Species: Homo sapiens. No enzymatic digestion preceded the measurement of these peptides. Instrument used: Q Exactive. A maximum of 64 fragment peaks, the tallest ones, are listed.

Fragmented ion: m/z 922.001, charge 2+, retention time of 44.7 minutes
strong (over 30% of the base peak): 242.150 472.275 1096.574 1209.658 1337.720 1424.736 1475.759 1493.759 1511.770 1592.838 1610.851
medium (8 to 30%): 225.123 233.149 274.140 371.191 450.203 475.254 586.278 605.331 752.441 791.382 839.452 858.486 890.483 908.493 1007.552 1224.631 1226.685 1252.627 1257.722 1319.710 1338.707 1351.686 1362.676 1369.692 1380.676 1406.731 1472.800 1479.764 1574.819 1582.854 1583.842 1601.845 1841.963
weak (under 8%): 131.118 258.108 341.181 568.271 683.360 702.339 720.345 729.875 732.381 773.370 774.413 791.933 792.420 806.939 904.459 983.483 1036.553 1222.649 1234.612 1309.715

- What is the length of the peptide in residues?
  17 residues.

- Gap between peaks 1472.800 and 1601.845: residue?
  The separation is 129.045, consistent with glutamate (E) at residue mass 129.043.

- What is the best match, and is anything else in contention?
  1. IQESQPRSGLLQSSVIT (0.99)

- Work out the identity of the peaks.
  233.149 is y2, 1257.722 is y12, 1472.800 is y14, 1601.845 is y15, 242.150 is b2, 371.191 is b3, 586.278 is b5, 983.483 is b9, 1096.574 is b10, 1209.658 is b11, 605.331 is b11 2+, 1337.720 is b12, 1424.736 is b13, 1511.770 is b14, 1610.851 is b15, 1583.842 is y15-H2O, 792.420 is y15-H2O 2+, 225.123 is b2-NH3, 568.271 is b5-H2O, 1319.710 is b12-H2O, 1406.731 is b13-H2O, 1493.759 is b14-H2O, 1592.838 is b15-H2O, 1309.715 is a12, 1582.854 is a15, 258.108 is internal QE, 274.140 is internal SSV

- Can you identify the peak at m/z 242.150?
  That peak, m/z 242.150, is b2: the first 2 residues (IQ), charge 1+.

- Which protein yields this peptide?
  Serine incorporator 1 (SERINC1, Q9NRX5), residues 252 to 268.

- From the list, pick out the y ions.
  y2, y12, y14 and y15.